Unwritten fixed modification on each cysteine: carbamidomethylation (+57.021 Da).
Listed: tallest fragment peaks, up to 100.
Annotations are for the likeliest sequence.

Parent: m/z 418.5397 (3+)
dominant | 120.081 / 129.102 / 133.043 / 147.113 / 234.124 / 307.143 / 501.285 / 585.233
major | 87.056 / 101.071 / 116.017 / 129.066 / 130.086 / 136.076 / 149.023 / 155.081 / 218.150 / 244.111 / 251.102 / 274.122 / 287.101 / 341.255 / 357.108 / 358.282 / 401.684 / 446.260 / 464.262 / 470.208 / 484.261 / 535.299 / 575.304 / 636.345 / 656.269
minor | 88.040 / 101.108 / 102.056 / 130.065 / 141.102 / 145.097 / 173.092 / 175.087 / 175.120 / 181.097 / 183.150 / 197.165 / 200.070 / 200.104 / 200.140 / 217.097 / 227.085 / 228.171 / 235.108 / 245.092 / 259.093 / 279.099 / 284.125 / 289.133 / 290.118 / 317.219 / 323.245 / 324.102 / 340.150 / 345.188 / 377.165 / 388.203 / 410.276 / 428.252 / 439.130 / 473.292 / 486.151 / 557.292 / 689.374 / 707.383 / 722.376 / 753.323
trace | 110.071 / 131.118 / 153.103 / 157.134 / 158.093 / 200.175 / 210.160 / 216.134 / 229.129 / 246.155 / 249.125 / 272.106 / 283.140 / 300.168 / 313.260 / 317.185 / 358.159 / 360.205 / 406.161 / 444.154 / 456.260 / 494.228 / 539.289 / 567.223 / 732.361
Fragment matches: [(147.113, "y1 +K"), (307.143, "y2 +C"), (470.208, "y3 +Y"), (585.233, "y4 +D"), (656.269, "y5 +A"), (753.323, "y6 +P"), (377.165, "y6++"), (228.171, "b2 +KV"), (341.255, "b3 +I"), (501.285, "b4 +C"), (129.102, "y1-H2O"), (130.086, "y1-NH3"), (289.133, "y2-H2O"), (290.118, "y2-NH3"), (567.223, "y4-H2O"), (210.160, "b2-H2O"), (323.245, "b3-H2O"), (484.261, "b4-NH3"), (101.108, "a1"), (200.175, "a2"), (313.260, "a3"), (473.292, "a4"), (284.125, "internal PAD"), (439.130, "internal DYC"), (444.154, "internal CPAD"), (88.040, "D immonium"), (133.043, "C(cam) immonium"), (136.076, "Y immonium")]
Ranking: {"KVICPADYCK": "probable", "KVLCPADYCK": "outside chance"}
Formula: C54H88N14O16S2; Error: +2.3 ppm; Share of listed intensity explained: 41%; Precursor neutral mass: 1252.597 Da
Further peaks fit a co-eluting peptide: GAATAFAAR (2+, m/z 418.22): b2 129.066, y1 175.120, b3 200.104, y2 246.155, y4 464.262, y5 535.299, y6 636.345, y7 707.383

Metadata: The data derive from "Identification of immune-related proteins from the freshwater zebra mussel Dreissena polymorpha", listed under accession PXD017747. Sample from Dreissena polymorpha. The digestion used trypsin. The spectra were recorded on Q Exactive HF.